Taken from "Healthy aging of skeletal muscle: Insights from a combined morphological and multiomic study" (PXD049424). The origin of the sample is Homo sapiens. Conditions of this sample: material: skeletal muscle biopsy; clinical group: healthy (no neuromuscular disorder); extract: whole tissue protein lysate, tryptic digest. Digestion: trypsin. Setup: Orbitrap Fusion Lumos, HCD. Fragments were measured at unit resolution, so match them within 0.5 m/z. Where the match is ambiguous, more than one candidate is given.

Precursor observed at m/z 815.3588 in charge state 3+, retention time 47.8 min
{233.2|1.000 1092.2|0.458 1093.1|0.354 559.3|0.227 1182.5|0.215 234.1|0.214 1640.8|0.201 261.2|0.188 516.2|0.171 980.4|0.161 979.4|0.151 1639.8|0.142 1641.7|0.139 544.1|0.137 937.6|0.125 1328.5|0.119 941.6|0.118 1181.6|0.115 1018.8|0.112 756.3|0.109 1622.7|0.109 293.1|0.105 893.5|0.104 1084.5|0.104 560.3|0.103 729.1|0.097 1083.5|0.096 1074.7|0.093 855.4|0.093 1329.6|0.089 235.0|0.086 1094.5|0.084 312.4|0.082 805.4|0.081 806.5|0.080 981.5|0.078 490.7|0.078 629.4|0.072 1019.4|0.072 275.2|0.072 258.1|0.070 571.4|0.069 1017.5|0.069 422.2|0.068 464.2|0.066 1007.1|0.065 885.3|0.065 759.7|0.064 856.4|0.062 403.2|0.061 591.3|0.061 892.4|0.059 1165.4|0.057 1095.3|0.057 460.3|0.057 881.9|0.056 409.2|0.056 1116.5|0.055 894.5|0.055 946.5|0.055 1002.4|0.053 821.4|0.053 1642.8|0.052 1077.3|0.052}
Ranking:
* FIYEN(deam)HPDVFSDSSMDHFQK 0.70
* FIYENHPDVFSDSSMDHFQK selected as M+1 0.15
The extra dalton could be deamidation or an isotope peak.
Neutral mass: 2443.055 Da
Peak labels for the first candidate: 275.2 [y2], 422.2 [y3], 559.3 [y4], 892.4 [y7], 979.4 [y8], 1094.5 [y9], 1181.6 [y10], 591.3 [y10²⁺], 1328.5 [y11], 946.5 [y16²⁺], 1092.2 [y18²⁺], 729.1 [y18³⁺], 261.2 [b2], 1017.5 [b8], 1116.5 [b9], 258.1 [y2-NH3], 937.6 [y16-H2O²⁺], 1083.5 [y18-H2O²⁺], 233.2 [a2], 805.4 [y6 or b6], 1622.7 [y14-NH3 or b14-NH3], 1639.8 [y14 or b14], 560.3 [y4 13C], 1095.3 [y9 13C], 1329.6 [y11 13C]